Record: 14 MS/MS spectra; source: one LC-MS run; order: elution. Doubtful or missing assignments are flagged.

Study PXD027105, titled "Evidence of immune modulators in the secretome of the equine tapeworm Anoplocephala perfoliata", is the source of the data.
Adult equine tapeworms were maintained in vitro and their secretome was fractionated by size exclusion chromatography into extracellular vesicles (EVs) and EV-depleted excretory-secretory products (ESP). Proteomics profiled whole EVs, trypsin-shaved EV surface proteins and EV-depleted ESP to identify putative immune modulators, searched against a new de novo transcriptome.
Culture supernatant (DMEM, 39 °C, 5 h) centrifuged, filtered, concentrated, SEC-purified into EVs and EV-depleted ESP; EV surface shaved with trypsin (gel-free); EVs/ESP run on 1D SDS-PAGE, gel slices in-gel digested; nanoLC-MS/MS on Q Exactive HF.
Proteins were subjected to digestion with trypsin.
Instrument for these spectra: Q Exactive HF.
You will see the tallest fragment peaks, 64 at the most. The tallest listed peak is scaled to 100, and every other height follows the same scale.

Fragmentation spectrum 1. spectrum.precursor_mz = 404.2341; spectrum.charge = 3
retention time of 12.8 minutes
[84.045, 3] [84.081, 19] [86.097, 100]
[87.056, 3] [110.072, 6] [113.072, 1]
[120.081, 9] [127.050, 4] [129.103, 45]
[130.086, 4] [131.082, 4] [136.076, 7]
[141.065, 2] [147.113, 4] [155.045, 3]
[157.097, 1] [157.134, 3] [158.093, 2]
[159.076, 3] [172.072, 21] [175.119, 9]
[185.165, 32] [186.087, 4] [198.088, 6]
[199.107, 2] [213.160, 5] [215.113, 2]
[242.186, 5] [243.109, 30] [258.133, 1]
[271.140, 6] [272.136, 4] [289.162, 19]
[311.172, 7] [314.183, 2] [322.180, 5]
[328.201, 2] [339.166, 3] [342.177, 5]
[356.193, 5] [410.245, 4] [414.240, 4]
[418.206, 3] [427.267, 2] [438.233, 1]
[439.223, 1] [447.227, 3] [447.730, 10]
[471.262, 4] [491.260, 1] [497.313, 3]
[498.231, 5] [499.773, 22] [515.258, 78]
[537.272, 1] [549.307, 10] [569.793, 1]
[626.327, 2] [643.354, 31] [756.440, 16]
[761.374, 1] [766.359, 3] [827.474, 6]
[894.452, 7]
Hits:
  IVGNALKPENR (99%)
Precursor mass error: -2.1 ppm
Matched intensity: 82%
Bond coverage: 10 of 10
Observed mass: 1209.680 Da
What each peak is:
m/z 86.10: imm L/I
m/z 515.26: y4
m/z 129.10: internal VG-CO
m/z 185.17: a2
m/z 643.35: y5
m/z 243.11: internal GNA
m/z 499.77: y9^2+
m/z 172.07: internal GN
m/z 289.16: y2
m/z 84.08: imm K-NH3
m/z 756.44: y6
m/z 549.31: y10^2+
m/z 175.12: y1
m/z 271.14: internal VGN
m/z 827.47: y7
m/z 498.23: y4-NH3
m/z 356.19: internal GNAL
m/z 322.18: y5^2+
m/z 242.19: a3
m/z 213.16: b2
m/z 342.18: internal VGNA
m/z 272.14: y2-NH3
m/z 186.09: internal NA
m/z 414.24: y7^2+
m/z 471.26: y8^2+
m/z 84.05: imm E-H2O
m/z 87.06: imm N
m/z 418.21: y3
m/z 158.09: y1-NH3
m/z 427.27: internal NALK
m/z 626.33: y5-NH3
m/z 157.10: internal VG
m/z 258.13: y4^2+
m/z 438.23: b5-NH3
m/z 491.26: y9-NH3^2+

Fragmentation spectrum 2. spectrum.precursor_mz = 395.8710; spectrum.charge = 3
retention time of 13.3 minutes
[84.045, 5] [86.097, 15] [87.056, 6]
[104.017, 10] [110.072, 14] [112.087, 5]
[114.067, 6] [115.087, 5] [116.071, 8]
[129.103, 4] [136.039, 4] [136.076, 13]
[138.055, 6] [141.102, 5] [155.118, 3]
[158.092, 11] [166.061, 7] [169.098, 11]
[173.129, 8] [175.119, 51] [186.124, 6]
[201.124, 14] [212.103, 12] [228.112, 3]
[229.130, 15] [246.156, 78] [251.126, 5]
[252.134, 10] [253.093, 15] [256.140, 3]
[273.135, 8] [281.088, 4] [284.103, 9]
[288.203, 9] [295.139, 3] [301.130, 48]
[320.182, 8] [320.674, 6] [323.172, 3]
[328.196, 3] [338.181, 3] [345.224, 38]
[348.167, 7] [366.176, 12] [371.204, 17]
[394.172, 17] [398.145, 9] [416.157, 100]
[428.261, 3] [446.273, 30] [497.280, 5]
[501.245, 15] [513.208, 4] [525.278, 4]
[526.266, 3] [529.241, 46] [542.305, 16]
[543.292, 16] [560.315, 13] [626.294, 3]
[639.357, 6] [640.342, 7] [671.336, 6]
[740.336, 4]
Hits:
  YHDIPNTVAR (99%)
Precursor mass error: -2.2 ppm
Matched intensity: 77%
Bond coverage: 8 of 9
Observed mass: 1184.591 Da
What each peak is:
m/z 416.16: b3
m/z 246.16: y2
m/z 175.12: y1
m/z 301.13: b2
m/z 529.24: b4
m/z 345.22: y3
m/z 446.27: y4
m/z 542.31: y5-H2O
m/z 543.29: y5-NH3
m/z 86.10: imm L/I
m/z 229.13: y2-NH3
m/z 501.25: a4
m/z 253.09: internal HD
m/z 201.12: internal TV
m/z 110.07: imm H
m/z 136.08: imm Y
m/z 560.32: y5
m/z 212.10: internal PN
m/z 366.18: internal HDI
m/z 158.09: y1-NH3
m/z 398.15: b3-H2O
m/z 173.13: internal TV-CO
m/z 273.14: a2
m/z 320.18: y6-H2O^2+
m/z 640.34: y6-NH3
m/z 639.36: y6-H2O
m/z 87.06: imm N
m/z 320.67: y6-NH3^2+
m/z 112.09: imm R-NH3
m/z 740.34: b6
m/z 626.29: b5
m/z 428.26: y4-H2O
m/z 328.20: y3-NH3

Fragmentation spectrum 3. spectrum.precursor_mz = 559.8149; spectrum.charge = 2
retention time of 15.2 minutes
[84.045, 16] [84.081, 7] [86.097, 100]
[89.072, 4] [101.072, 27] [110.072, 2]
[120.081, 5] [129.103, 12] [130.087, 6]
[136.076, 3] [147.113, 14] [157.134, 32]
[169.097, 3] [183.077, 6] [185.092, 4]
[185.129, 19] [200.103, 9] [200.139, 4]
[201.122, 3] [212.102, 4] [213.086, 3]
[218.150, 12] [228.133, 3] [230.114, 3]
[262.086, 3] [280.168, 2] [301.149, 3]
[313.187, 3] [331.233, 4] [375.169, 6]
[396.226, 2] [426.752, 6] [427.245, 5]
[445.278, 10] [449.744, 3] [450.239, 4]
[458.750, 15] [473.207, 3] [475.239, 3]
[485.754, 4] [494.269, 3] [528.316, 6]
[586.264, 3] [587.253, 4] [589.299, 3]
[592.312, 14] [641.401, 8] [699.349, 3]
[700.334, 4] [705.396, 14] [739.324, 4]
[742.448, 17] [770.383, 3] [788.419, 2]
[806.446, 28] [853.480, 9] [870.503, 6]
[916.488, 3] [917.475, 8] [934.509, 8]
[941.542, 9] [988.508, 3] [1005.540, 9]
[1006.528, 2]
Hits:
  IAQTLM[Oxidation]NLAK (99%)
Precursor mass error: -1.1 ppm
Matched intensity: 83%
Bond coverage: 9 of 9
Observed mass: 1117.615 Da
What each peak is:
m/z 86.10: imm L/I
m/z 157.13: a2
m/z 806.45: y7
m/z 101.07: imm Q
m/z 185.13: b2
m/z 742.45: y7-CH4SO
m/z 84.05: imm Q-NH3
m/z 458.75: y8-H2O^2+
m/z 147.11: y1
m/z 592.31: y5
m/z 705.40: y6
m/z 129.10: y1-H2O
m/z 218.15: y2
m/z 445.28: y4
m/z 1005.54: y9
m/z 200.10: internal AQ
m/z 941.54: y9-CH4SO
m/z 917.48: y8-NH3
m/z 934.51: y8
m/z 641.40: y6-CH4SO
m/z 84.08: imm K-NH3
m/z 375.17: internal LM[Oxidation]N
m/z 528.32: y5-CH4SO
m/z 130.09: y1-NH3
m/z 870.50: y8-CH4SO
m/z 200.14: y2-H2O
m/z 212.10: internal QT-H2O
m/z 331.23: y3
m/z 313.19: b3
m/z 230.11: internal QT
m/z 770.38: b7-H2O
m/z 262.09: internal M[Oxidation]N
m/z 228.13: internal NL
m/z 988.51: y9-NH3
m/z 301.15: internal AQT
m/z 494.27: y9-H2O^2+
m/z 201.12: y2-NH3
m/z 916.49: y8-H2O
m/z 396.23: b4-H2O

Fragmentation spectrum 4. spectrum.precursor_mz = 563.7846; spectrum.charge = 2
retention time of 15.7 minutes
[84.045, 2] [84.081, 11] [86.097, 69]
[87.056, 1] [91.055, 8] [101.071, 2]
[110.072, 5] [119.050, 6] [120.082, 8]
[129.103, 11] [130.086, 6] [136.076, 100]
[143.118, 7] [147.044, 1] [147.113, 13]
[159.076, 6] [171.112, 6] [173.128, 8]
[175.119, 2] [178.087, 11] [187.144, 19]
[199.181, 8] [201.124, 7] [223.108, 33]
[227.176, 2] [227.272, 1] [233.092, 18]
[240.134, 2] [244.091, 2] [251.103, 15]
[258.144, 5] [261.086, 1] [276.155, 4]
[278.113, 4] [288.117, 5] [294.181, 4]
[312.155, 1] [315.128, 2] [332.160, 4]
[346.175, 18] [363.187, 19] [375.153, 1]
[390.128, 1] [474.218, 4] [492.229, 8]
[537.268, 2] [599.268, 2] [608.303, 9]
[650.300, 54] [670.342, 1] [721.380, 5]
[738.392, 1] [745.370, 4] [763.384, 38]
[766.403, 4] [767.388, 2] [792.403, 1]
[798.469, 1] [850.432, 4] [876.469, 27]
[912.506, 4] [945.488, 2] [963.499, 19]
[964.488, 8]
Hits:
  YSLLSAESEK (99%)
Precursor mass error: -0.6 ppm
Matched intensity: 78%
Bond coverage: 8 of 9
Observed mass: 1125.555 Da
What each peak is:
m/z 136.08: imm Y
m/z 86.10: imm L/I
m/z 650.30: y6
m/z 763.38: y7
m/z 223.11: a2
m/z 876.47: y8
m/z 963.50: y9
m/z 363.19: y3
m/z 346.18: b3-H2O
m/z 233.09: b2-H2O
m/z 251.10: b2
m/z 147.11: y1
m/z 129.10: y1-H2O
m/z 84.08: imm K-NH3
m/z 492.23: y4
m/z 199.18: internal LL-CO
m/z 173.13: internal SL-CO
m/z 201.12: internal SL
m/z 159.08: internal SA
m/z 130.09: y1-NH3
m/z 258.14: y2-H2O
m/z 288.12: internal SAE
m/z 474.22: y4-H2O
m/z 745.37: y7-H2O
m/z 276.16: y2
m/z 945.49: y9-H2O
m/z 84.05: imm E-H2O
m/z 227.18: internal LL
m/z 375.15: internal SAES

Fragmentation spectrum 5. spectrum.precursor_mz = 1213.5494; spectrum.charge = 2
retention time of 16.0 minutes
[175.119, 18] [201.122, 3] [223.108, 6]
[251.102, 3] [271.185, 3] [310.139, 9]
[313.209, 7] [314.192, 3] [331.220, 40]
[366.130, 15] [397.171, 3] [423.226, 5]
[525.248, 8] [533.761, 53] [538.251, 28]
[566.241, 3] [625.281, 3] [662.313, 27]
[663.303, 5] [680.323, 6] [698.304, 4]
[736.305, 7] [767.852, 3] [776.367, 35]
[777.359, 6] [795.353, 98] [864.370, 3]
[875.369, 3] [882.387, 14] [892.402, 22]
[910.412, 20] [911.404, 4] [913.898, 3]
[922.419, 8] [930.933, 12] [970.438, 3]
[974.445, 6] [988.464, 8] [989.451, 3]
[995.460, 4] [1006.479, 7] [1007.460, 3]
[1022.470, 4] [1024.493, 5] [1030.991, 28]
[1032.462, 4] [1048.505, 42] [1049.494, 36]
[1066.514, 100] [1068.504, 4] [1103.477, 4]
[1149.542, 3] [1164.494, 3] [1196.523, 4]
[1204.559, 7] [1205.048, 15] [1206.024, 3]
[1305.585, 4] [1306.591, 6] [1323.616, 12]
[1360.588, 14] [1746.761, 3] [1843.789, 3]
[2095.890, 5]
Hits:
  SYDISPPDLDAADPNSAHNDRR (99%)
Precursor mass error: -2.1 ppm
Matched intensity: 63%
Bond coverage: 11 of 21
Observed mass: 2425.084 Da
What each peak is:
m/z 1066.51: y9
m/z 1048.51: y9-H2O
m/z 331.22: y2
m/z 1049.49: y9-NH3
m/z 776.37: y14^2+
m/z 1030.99: y19^2+
m/z 538.25: a5
m/z 662.31: y12^2+
m/z 175.12: y1
m/z 1205.05: parent-NH3^2+
m/z 366.13: b3
m/z 1360.59: b13
m/z 1323.62: y12
m/z 930.93: y17^2+
m/z 310.14: internal PPD
m/z 922.42: y17-NH3^2+
m/z 988.46: b9
m/z 1204.56: parent-H2O^2+
m/z 313.21: y2-H2O
m/z 1306.59: y12-NH3
m/z 974.45: y18^2+
m/z 680.32: y5-NH3
m/z 223.11: a2
m/z 423.23: internal PPDL
m/z 663.30: b6
m/z 2095.89: b20
m/z 1022.47: y19-NH3^2+
m/z 251.10: b2
m/z 314.19: y2-NH3
m/z 201.12: internal IS
m/z 566.24: b5
m/z 1746.76: y16-NH3
m/z 875.37: b8
m/z 767.85: y14-NH3^2+
m/z 397.17: internal SPPD

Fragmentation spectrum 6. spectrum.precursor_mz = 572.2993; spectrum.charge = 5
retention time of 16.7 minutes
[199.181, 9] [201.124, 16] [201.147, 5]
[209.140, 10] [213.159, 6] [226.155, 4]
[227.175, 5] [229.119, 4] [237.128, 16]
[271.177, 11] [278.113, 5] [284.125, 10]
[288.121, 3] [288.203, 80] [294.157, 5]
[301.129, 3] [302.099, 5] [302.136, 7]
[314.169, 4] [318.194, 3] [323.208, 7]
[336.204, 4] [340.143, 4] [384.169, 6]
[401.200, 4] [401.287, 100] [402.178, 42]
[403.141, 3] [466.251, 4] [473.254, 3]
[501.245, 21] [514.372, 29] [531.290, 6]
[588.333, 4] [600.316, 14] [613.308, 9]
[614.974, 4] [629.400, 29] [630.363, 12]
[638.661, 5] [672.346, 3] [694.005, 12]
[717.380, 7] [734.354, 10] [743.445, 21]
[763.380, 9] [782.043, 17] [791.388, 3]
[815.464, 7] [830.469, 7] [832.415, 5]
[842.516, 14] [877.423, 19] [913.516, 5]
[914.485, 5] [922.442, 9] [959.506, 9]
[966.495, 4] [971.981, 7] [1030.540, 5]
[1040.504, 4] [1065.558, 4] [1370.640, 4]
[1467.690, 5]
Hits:
  TYHVVYNPPKVEGKDDVTGEDLIIR (90%)
Precursor mass error: -2.0 ppm
Matched intensity: 64%
Bond coverage: 11 of 24
Observed mass: 2856.460 Da
What each peak is:
m/z 401.29: y3
m/z 288.20: y2
m/z 402.18: b3
m/z 629.40: y5
m/z 514.37: y4
m/z 501.25: b4
m/z 877.42: b7
m/z 782.04: b21^3+
m/z 201.12: internal VT
m/z 600.32: b5
m/z 271.18: y2-NH3
m/z 199.18: internal LI-CO
m/z 763.38: b6
m/z 323.21: internal PPK
m/z 815.46: y7
m/z 384.17: b3-H2O
m/z 227.18: internal LI
m/z 201.15: y3^2+
m/z 302.10: internal GED
m/z 278.11: internal YN
m/z 229.12: internal VE
m/z 226.16: internal PK
m/z 336.20: internal HVV
m/z 614.97: b16^3+
m/z 301.13: internal YH
m/z 288.12: internal TGE
m/z 473.25: a4

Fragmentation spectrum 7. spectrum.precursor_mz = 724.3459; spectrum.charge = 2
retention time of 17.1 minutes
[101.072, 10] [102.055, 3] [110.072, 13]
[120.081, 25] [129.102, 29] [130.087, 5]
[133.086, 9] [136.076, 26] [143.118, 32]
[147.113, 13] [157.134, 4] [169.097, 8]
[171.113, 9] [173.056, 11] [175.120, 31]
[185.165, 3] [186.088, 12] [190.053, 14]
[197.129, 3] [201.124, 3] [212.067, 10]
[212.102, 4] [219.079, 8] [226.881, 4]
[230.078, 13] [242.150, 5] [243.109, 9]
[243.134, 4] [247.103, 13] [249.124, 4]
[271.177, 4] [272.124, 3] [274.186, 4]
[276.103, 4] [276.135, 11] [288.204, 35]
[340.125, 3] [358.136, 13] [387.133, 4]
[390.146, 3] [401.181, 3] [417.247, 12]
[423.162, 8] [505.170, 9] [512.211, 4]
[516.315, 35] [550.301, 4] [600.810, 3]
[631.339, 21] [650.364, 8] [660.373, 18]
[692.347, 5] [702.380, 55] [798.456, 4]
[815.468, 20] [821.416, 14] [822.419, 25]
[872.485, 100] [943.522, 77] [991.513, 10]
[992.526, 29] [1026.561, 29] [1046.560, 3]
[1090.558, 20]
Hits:
  DGGQM[Oxidation]AGLADVEIR (50%)
  DGGQM[Oxidation]AGIADVEIR (50%)
Mass alone cannot separate the I and L versions.
Observed mass: 1446.677 Da
What each peak is for the first candidate:
m/z 872.49: y8
m/z 943.52: y9
m/z 702.38: y6
m/z 288.20: y2
m/z 516.32: y4
m/z 143.12: internal GL-CO
m/z 175.12: y1
m/z 1026.56: y10-CH4SO
m/z 631.34: y5
m/z 815.47: y7
m/z 1090.56: y10
m/z 358.14: b4
m/z 230.08: b3
m/z 186.09: internal GQ
m/z 417.25: y3
m/z 173.06: b2
m/z 101.07: imm Q
m/z 212.07: b3-H2O
m/z 505.17: b5
m/z 171.11: internal GL
m/z 243.11: internal GGQ
m/z 219.08: internal M[Oxidation]A
m/z 692.35: parent-CH4SO^2+
m/z 242.15: internal AGL
m/z 243.13: internal EI
m/z 276.10: internal QM[Oxidation]
m/z 512.21: b6-CH4SO
m/z 271.18: y2-NH3
m/z 102.06: imm E
m/z 390.15: internal GGQM[Oxidation]
m/z 600.81: y11-H2O^2+
m/z 340.13: b4-H2O

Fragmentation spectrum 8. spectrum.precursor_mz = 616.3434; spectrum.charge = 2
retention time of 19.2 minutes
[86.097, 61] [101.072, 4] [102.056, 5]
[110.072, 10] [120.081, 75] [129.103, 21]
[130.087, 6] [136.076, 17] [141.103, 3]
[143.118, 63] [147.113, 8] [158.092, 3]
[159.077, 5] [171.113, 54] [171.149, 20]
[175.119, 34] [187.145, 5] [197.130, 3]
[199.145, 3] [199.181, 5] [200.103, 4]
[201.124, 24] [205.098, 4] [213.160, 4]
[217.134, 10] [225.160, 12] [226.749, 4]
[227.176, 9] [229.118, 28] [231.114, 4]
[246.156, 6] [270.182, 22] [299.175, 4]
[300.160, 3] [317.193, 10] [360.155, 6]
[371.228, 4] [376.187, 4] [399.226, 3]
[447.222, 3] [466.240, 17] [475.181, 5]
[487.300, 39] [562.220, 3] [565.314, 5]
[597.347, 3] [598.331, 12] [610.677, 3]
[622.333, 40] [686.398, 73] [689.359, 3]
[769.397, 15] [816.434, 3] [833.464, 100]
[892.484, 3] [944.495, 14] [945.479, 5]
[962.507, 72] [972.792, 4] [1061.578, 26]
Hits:
  GIVEFAQGLAAR (99%)
Precursor mass error: +0.1 ppm
Matched intensity: 74%
Bond coverage: 8 of 11
Observed mass: 1230.672 Da
What each peak is:
m/z 833.46: y8
m/z 120.08: imm F
m/z 686.40: y7
m/z 962.51: y9
m/z 143.12: a2
m/z 86.10: imm L/I
m/z 171.11: b2
m/z 487.30: y5
m/z 175.12: y1
m/z 229.12: internal VE
m/z 1061.58: y10
m/z 201.12: internal VE-CO
m/z 270.18: b3
m/z 944.50: y9-H2O
m/z 598.33: y6-NH3
m/z 317.19: y3
m/z 246.16: y2
m/z 102.06: imm E
m/z 945.48: y9-NH3
m/z 101.07: imm Q
m/z 371.23: a4
m/z 200.10: internal AQ
m/z 376.19: internal VEF
m/z 213.16: internal IV
m/z 816.43: y8-NH3
m/z 158.09: y1-NH3
m/z 447.22: internal VEFA
m/z 399.23: b4

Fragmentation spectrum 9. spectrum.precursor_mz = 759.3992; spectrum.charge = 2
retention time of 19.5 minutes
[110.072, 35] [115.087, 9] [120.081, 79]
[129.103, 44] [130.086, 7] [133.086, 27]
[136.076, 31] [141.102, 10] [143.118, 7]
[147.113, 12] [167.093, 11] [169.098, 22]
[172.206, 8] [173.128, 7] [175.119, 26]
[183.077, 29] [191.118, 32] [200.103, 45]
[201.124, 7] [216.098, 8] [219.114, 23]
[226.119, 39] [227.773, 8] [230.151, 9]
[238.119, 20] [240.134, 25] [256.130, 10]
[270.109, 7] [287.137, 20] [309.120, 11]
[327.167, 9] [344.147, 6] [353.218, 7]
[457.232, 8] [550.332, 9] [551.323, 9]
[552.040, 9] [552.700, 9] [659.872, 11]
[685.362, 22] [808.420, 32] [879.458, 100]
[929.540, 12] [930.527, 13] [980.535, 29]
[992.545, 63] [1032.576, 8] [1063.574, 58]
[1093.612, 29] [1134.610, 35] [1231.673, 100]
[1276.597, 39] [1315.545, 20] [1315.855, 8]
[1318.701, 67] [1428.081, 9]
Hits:
  AQSPAALAEEYIVR (99%)
Precursor mass error: -3.1 ppm
Matched intensity: 54%
Bond coverage: 9 of 13
Observed mass: 1516.784 Da
What each peak is:
m/z 879.46: y7
m/z 1231.67: y11
m/z 1318.70: y12
m/z 992.55: y8
m/z 1063.57: y9
m/z 200.10: b2
m/z 1134.61: y10
m/z 808.42: y6
m/z 136.08: imm Y
m/z 183.08: b2-NH3
m/z 175.12: y1
m/z 240.13: internal PAA
m/z 169.10: internal PA
m/z 238.12: internal SPA-H2O
m/z 287.14: b3
m/z 141.10: internal PA-CO
m/z 256.13: internal SPA
m/z 327.17: internal SPAA
m/z 550.33: y4
m/z 216.10: internal QS
m/z 270.11: b3-NH3
m/z 353.22: internal PAAL

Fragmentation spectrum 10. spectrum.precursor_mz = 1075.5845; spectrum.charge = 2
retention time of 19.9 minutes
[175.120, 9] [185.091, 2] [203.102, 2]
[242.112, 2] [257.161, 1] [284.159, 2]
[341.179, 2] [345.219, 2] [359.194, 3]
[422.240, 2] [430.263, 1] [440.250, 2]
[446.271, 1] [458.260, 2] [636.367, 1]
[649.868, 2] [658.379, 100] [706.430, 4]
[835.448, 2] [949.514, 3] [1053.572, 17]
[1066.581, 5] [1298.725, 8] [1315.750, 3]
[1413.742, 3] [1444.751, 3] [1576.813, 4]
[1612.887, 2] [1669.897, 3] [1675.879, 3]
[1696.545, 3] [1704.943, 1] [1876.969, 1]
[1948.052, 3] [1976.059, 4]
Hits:
  TTVGVVYDPIRNELFTAVR (99%)
Precursor mass error: +0.6 ppm
Matched intensity: 83%
Bond coverage: 10 of 18
Observed mass: 2149.154 Da
What each peak is:
m/z 658.38: y11^2+
m/z 175.12: y1
m/z 1298.73: y11-NH3
m/z 1066.58: parent-H2O^2+
m/z 706.43: y6
m/z 1976.06: b18
m/z 1576.81: y13-NH3
m/z 1675.88: y14-NH3
m/z 359.19: b4
m/z 1315.75: y11
m/z 1948.05: y17
m/z 1413.74: y12-NH3
m/z 949.51: y8
m/z 1444.75: b13
m/z 185.09: b2-H2O
m/z 649.87: y11-NH3^2+
m/z 341.18: b4-H2O
m/z 458.26: b5
m/z 440.25: b5-H2O
m/z 345.22: y3
m/z 284.16: b3-H2O
m/z 203.10: b2
m/z 257.16: y2-NH3
m/z 1876.97: b17
m/z 446.27: y4

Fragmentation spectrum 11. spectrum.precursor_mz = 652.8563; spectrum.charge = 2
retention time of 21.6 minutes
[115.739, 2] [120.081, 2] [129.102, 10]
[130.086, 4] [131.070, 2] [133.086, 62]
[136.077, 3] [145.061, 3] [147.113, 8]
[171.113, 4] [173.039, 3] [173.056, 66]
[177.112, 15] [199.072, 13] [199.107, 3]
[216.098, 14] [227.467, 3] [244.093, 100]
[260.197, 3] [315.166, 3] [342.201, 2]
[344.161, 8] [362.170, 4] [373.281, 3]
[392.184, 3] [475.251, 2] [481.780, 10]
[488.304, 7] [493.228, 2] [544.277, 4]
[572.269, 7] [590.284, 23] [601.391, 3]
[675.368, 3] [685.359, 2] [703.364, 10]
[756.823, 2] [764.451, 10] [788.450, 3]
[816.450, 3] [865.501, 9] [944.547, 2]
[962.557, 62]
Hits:
  DGAVPTYLDLLK (99%)
Precursor mass error: -3.3 ppm
Matched intensity: 74%
Bond coverage: 10 of 11
Observed mass: 1303.698 Da
What each peak is:
m/z 244.09: b3
m/z 173.06: b2
m/z 962.56: y8
m/z 590.28: internal PTYLD
m/z 216.10: a3
m/z 764.45: y6
m/z 481.78: y8^2+
m/z 703.36: internal PTYLDL
m/z 129.10: y1-H2O
m/z 865.50: y7
m/z 147.11: y1
m/z 344.16: internal PTY-H2O
m/z 488.30: y4
m/z 171.11: internal AV
m/z 362.17: internal PTY
m/z 130.09: y1-NH3
m/z 373.28: y3
m/z 136.08: imm Y
m/z 601.39: y5
m/z 199.11: internal PT
m/z 392.18: internal YLD
m/z 145.06: a2
m/z 260.20: y2
m/z 944.55: y8-H2O
m/z 493.23: internal TYLD
m/z 475.25: internal PTYL
m/z 342.20: internal LDL

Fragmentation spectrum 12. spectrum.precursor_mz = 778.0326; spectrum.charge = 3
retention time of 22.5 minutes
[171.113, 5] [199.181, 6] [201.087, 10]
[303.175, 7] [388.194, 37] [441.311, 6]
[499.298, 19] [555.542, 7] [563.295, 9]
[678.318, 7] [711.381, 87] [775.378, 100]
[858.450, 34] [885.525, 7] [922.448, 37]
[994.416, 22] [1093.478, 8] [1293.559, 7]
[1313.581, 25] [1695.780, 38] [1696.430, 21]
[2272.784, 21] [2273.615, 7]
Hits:
  LGDFTFDESVAEVFPDM[Oxidation]IQR (90%)
Precursor mass error: +1.3 ppm
Matched intensity: 74%
Bond coverage: 6 of 19
Observed mass: 2331.076 Da
What each peak is:
m/z 775.38: y6
m/z 711.38: y6-CH4SO
m/z 388.19: y6^2+
m/z 922.45: y7
m/z 858.45: y7-CH4SO
m/z 994.42: b9-H2O
m/z 499.30: y4-CH4SO
m/z 201.09: internal AE
m/z 563.30: y4
m/z 1093.48: b10-H2O
m/z 1293.56: b12-H2O
m/z 678.32: y5
m/z 303.18: y2
m/z 171.11: b2

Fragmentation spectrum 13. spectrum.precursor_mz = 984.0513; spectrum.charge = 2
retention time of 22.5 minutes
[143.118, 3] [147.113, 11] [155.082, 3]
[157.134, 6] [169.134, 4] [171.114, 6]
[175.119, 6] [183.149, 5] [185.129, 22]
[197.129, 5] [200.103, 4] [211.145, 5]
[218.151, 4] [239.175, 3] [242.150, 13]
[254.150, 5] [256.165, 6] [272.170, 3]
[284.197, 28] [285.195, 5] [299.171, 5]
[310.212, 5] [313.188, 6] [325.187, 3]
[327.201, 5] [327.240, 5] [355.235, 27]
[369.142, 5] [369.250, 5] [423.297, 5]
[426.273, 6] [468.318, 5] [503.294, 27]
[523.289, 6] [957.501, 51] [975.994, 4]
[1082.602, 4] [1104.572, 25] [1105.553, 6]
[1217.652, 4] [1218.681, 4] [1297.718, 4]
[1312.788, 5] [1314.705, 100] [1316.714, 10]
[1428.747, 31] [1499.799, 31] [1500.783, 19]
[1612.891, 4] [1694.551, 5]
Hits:
  LAVAIANPIFPELDSQLR (99%)
Precursor mass error: -0.4 ppm
Matched intensity: 73%
Bond coverage: 11 of 17
Observed mass: 1966.088 Da
What each peak is:
m/z 1314.71: y11
m/z 957.50: y8
m/z 1428.75: y12
m/z 1499.80: y13
m/z 284.20: b3
m/z 355.24: b4
m/z 503.29: y4
m/z 1104.57: y9
m/z 185.13: b2
m/z 242.15: internal QL
m/z 175.12: y1
m/z 157.13: a2
m/z 256.17: internal AIA
m/z 171.11: internal AV
m/z 327.24: a4
m/z 468.32: b5
m/z 183.15: internal PI-CO
m/z 211.15: internal PI
m/z 299.17: internal IAN
m/z 1217.65: y10
m/z 1218.68: b12-H2O
m/z 143.12: internal AV-CO
m/z 325.19: internal NPI

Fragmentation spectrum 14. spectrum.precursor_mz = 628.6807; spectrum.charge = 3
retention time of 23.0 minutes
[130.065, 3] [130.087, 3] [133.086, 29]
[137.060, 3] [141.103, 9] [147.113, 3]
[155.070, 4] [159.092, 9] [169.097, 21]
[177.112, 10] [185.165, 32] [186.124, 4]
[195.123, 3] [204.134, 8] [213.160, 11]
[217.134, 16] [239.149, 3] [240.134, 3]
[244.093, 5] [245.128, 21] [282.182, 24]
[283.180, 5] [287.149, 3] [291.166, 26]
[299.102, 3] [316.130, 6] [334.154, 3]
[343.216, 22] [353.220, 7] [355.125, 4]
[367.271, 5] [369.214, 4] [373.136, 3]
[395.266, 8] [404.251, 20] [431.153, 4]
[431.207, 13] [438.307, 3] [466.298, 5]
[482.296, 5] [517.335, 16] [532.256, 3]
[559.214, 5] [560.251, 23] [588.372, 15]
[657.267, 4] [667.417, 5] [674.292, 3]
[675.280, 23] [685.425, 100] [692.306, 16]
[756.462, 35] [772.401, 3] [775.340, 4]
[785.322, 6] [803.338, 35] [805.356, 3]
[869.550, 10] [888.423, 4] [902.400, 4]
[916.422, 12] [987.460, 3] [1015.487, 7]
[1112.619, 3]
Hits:
  VLPFWEDQIAPALLSGK (99%)
Precursor mass error: +0.5 ppm
Matched intensity: 79%
Bond coverage: 11 of 16
Observed mass: 1883.020 Da
What each peak is:
m/z 685.43: y7
m/z 803.34: internal PFWEDQ
m/z 756.46: y8
m/z 185.17: a2
m/z 291.17: y3
m/z 282.18: internal IAP
m/z 675.28: internal PFWED
m/z 560.25: internal PFWE
m/z 343.22: y7^2+
m/z 169.10: internal AP
m/z 245.13: internal PF
m/z 404.25: y4
m/z 217.13: internal PF-CO
m/z 517.34: y5
m/z 588.37: y6
m/z 431.21: internal PFW
m/z 213.16: b2
m/z 869.55: y9
m/z 141.10: internal AP-CO
m/z 159.09: imm W
m/z 395.27: internal PALL
m/z 204.13: y2
m/z 353.22: internal IAPA
m/z 1015.49: b8
m/z 316.13: internal WE
m/z 244.09: internal DQ
m/z 482.30: internal PALLS
m/z 667.42: y7-H2O
m/z 559.21: internal WEDQ
m/z 186.12: y2-H2O
m/z 431.15: internal WED
m/z 355.13: internal EDQ-H2O
m/z 772.40: b6
m/z 334.15: internal FW
m/z 147.11: y1
m/z 240.13: internal APA
m/z 373.14: internal EDQ
m/z 130.09: y1-NH3